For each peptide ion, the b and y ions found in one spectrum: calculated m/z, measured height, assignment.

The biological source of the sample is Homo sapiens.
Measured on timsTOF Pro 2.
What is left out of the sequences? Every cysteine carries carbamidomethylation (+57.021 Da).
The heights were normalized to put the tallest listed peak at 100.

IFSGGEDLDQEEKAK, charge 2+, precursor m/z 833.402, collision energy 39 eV
261.1598 | 46 <b2>
346.2449 | 100 <y3>
348.1918 | 86 <b3>
475.2875 | 96 <y4>
591.2773 | 54 <b6>
604.3301 | 50 <y5>
706.3043 | 20 <b7>
732.3887 | 41 <y6>
819.3883 | 64 <b8>
847.4156 | 18 <y7>
934.4153 | 96 <b9>
960.4996 | 50 <y8>
1075.5266 | 100 <y9>
1191.5165 | 70 <b11>
1204.5692 | 64 <y10>
1261.5907 | 39 <y11>
1318.6121 | 88 <y12>
1320.5590 | 50 <b12>
1405.6442 | 18 <y13>
1552.7125 | 79 <y14>

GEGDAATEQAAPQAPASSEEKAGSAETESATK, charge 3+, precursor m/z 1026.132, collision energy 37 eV
359.1198 | 53 <b4>
501.1940 | 49 <b6>
590.2962 | 100 <y12²⁺>
602.2416 | 25 <b7>
731.2842 | 55 <b8>
762.8549 | 75 <y15²⁺>
765.3625 | 52 <y7>
859.3428 | 40 <b9>
890.4158 | 70 <y18²⁺>
925.9343 | 55 <y19²⁺>
930.3799 | 82 <b10>
980.4531 | 54 <y10>
1001.4171 | 59 <b11>
1038.4900 | 61 <y21²⁺>
1048.9720 | 53 <b22²⁺>
1074.0085 | 67 <y22²⁺>
1109.5271 | 86 <y23²⁺>
1288.6016 | 86 <y26²⁺>
1324.1201 | 49 <y27²⁺>
1465.6421 | 24 <b31²⁺>

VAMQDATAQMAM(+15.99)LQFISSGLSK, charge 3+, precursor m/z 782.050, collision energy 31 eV
404.2504 | 51 <y4>
430.2119 | 60 <b4>
491.2824 | 58 <y5>
540.3084 | 65 <y10²⁺>
578.3144 | 79 <y6>
613.8261 | 74 <y11²⁺>
616.2759 | 42 <b6>
691.3985 | 52 <y7>
714.8649 | 41 <y13²⁺>
717.3236 | 71 <b7>
778.8942 | 72 <y14²⁺>
788.3607 | 100 <b8>
814.4128 | 22 <y15²⁺>
838.4669 | 57 <y8>
916.4193 | 13 <b9>
966.5255 | 51 <y9>
1021.9979 | 100 <y19²⁺>
1047.4598 | 49 <b10>
1079.6095 | 45 <y10>
1087.5182 | 85 <y20²⁺>
1118.4969 | 40 <b11>
1226.6449 | 61 <y11>
1265.5323 | 35 <b12>
1297.6820 | 35 <y12>

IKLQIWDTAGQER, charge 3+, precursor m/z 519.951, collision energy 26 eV
242.1863 | 11 <b2>
304.1616 | 9 <y2>
432.2201 | 9 <y3>
449.2633 | 9 <b7²⁺>
481.7200 | 21 <y8²⁺>
483.3289 | 18 <b4>
489.2416 | 100 <y4>
499.7871 | 15 <b8²⁺>
560.2787 | 53 <y5>
596.4130 | 18 <b5>
661.3264 | 18 <y6>
722.8808 | 14 <y12²⁺>
776.3533 | 25 <y7>
782.4923 | 16 <b6>
897.5193 | 19 <b7>
962.4326 | 9 <y8>
998.5670 | 5 <b8>
1069.6040 | 11 <b9>

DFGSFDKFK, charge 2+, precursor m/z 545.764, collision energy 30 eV
263.1026 | 9 <b2>
294.1812 | 6 <y2>
320.1241 | 7 <b3>
407.1561 | 8 <b4>
422.2762 | 14 <y3>
537.3031 | 6 <y4>
554.2245 | 1 <b5>
669.2515 | 7 <b6>
684.3715 | 15 <y5>
771.4036 | 24 <y6>
797.3464 | 4 <b7>
828.4250 | 100 <y7>
944.4149 | 8 <b8>
975.4935 | 6 <y8>

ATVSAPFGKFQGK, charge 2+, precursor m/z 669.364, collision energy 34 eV
359.1925 | 24 <b4>
430.2296 | 4 <b5>
479.2613 | 25 <y4>
664.3777 | 11 <y6>
811.4461 | 11 <y7>
908.4988 | 100 <y8>
979.5359 | 8 <y9>
1066.5680 | 11 <y10>
1134.5942 | 4 <b11>
1165.6365 | 5 <y11>

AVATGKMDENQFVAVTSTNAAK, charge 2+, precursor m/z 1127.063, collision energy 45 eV
659.3545 | 100 <b7>
692.3574 | 81 <y7>
791.4258 | 98 <y8>
862.4629 | 46 <y9>
961.5313 | 46 <y10>
1017.4670 | 61 <b10>
1108.5997 | 51 <y11>
1391.6624 | 72 <b13>

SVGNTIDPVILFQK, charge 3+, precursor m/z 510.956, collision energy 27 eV
268.1656 | 8 <y4²⁺>
275.1714 | 33 <y2>
358.1721 | 16 <b4>
374.2418 | 9 <y6²⁺>
422.2398 | 44 <y3>
422.7682 | 34 <y7²⁺>
459.2198 | 36 <b5>
535.3239 | 66 <y4>
572.3038 | 5 <b6>
648.4079 | 100 <y5>
687.3308 | 40 <b7>
747.4763 | 27 <y6>
784.3835 | 17 <b8>
844.5291 | 59 <y7>
883.4520 | 21 <b9>
959.5560 | 39 <y8>
996.5360 | 11 <b10>
1072.6401 | 13 <y9>
1173.6877 | 7 <y10>

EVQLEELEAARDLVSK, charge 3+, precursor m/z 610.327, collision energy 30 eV
229.1183 | 20 <b2>
234.1448 | 4 <y2>
333.2133 | 14 <y3>
357.1768 | 11 <b3>
430.2534 | 12 <y8²⁺>
446.2973 | 7 <y4>
470.2609 | 10 <b4>
494.7747 | 26 <y9²⁺>
551.3168 | 21 <y10²⁺>
561.3243 | 10 <y5>
599.3035 | 8 <b5>
615.8381 | 28 <y11²⁺>
634.8277 | 15 <b11²⁺>
680.3594 | 67 <y12²⁺>
717.4254 | 8 <y6>
736.9014 | 100 <y13²⁺>
788.4625 | 11 <y7>
798.4174 | 4 <b14²⁺>
800.9307 | 60 <y14²⁺>
850.4649 | 11 <y15²⁺>
859.4996 | 8 <y8>
988.5422 | 12 <y9>
1101.6262 | 7 <y10>
1230.6688 | 12 <y11>
1268.6481 | 8 <b11>
1359.7114 | 9 <y12>
1472.7955 | 7 <y13>

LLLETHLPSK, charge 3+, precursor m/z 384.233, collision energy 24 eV
331.1976 | 43 <y3>
444.2816 | 53 <y4>
462.7611 | 47 <y8²⁺>
581.3406 | 22 <y5>
682.3882 | 42 <y6>
924.5149 | 100 <y8>

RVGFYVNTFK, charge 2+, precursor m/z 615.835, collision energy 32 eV
294.1812 | 87 <y2>
395.2289 | 46 <y3>
509.2718 | 91 <y4>
608.3402 | 87 <y5>
623.3300 | 72 <b5>
722.3984 | 100 <b6>
771.4036 | 60 <y6>
836.4413 | 50 <b7>
937.4890 | 66 <b8>
975.4935 | 11 <y8>
1074.5619 | 27 <y9>
1084.5575 | 52 <b9>

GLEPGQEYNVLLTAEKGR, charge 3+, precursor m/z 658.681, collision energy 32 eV
232.1404 | 18 <y2>
300.1554 | 29 <b3>
360.2354 | 18 <y3>
444.2691 | 21 <y8²⁺>
454.2296 | 14 <b5>
489.2780 | 17 <y4>
550.8248 | 33 <y10²⁺>
560.3151 | 18 <y5>
582.2882 | 9 <b6>
632.3564 | 58 <y11²⁺>
661.3628 | 38 <y6>
696.8777 | 19 <y12²⁺>
760.9070 | 7 <y13²⁺>
774.4468 | 19 <y7>
789.4177 | 19 <y14²⁺>
837.9441 | 100 <y15²⁺>
887.5309 | 26 <y8>
900.4623 | 15 <b17²⁺>
902.4654 | 9 <y16²⁺>
986.5993 | 4 <y9>
1100.6422 | 12 <y10>
1200.5895 | 13 <b11>
1263.7056 | 7 <y11>
1392.7482 | 4 <y12>
1520.8068 | 6 <y13>

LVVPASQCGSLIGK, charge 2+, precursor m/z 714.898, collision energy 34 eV
213.1598 | 23 <b2>
312.2282 | 46 <b3>
317.2183 | 32 <y3>
567.3501 | 32 <b6>
695.4086 | 7 <b7>
734.3865 | 44 <y7>
862.4451 | 14 <y8>
949.4772 | 29 <y9>
999.4928 | 38 <b10>
1020.5143 | 7 <y10>
1117.5670 | 100 <y11>
1216.6354 | 32 <y12>
1282.6824 | 27 <b13>